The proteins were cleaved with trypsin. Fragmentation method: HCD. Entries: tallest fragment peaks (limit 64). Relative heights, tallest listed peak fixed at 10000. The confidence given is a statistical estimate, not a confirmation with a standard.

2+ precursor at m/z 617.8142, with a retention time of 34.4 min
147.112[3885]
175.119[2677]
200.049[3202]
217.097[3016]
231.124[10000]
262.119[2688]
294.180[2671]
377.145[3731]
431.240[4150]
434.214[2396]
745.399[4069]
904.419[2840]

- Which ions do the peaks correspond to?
  147.112: y(1) +K; 294.180: y(2) +F; 431.240: y(3) +H; 745.399: y(6) +GEK; 262.119: b(2) +FN; 377.145: b(3) +D

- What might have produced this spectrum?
  FNDLGEKHFK, 0.99

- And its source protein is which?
  Albumin (ALB, P35747), residues 35 to 44.